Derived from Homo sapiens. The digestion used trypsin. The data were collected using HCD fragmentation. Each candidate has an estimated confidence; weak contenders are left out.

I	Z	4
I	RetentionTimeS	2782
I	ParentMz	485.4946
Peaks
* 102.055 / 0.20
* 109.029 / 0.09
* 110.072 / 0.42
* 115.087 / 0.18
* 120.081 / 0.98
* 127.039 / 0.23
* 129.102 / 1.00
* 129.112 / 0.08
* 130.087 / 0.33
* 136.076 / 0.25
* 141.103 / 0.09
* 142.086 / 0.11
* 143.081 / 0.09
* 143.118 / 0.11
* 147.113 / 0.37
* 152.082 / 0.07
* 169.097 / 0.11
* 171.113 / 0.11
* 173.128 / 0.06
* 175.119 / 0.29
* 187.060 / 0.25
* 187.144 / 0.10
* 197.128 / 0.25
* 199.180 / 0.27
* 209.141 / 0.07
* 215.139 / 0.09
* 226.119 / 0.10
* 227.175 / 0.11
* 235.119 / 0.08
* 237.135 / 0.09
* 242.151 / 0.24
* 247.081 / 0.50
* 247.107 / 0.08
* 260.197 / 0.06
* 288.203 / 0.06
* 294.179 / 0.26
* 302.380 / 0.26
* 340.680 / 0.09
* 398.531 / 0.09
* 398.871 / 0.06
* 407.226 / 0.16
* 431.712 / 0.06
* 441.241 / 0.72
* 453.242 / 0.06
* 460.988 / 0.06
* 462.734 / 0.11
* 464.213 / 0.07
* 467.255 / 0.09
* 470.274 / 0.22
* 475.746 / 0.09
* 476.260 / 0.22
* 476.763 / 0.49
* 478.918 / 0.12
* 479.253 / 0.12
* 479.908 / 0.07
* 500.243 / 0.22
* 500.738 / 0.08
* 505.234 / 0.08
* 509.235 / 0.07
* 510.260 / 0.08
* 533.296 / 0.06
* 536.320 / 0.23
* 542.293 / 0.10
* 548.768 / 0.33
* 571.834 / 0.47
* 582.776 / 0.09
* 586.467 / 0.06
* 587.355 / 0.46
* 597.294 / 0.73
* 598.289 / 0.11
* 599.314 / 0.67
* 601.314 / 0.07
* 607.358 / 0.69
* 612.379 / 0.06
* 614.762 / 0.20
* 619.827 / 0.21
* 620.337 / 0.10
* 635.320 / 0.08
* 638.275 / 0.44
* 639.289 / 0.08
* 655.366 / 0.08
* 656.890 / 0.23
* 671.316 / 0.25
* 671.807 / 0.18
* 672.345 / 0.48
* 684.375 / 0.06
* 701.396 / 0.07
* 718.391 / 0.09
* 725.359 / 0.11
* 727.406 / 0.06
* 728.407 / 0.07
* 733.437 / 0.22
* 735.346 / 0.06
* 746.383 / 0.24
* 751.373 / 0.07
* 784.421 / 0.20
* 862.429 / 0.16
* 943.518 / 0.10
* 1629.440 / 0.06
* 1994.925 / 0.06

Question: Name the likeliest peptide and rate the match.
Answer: RLEAEFPPHHSQSTFR
How sure: very strong

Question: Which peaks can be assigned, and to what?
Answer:
102.055,Imm-E
110.072,Imm-H
120.081,Imm-F
129.112,a1
175.119,y1
398.531,y10 3+
431.712,y7 2+
453.242,b4-NH3
464.213,int QSTF
470.274,b4
500.243,y8 2+
510.260,y4
548.768,y9 2+
597.294,y10 2+
599.314,b5
718.391,a6
725.359,y6
735.346,y12 2+
746.383,b6
862.429,y7

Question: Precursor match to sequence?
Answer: Theoretical m/z = 485.4947, thus error = -0.2 ppm.

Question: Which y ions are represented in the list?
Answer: y1, y4, y6, y7, y8, y9, y10 and y12.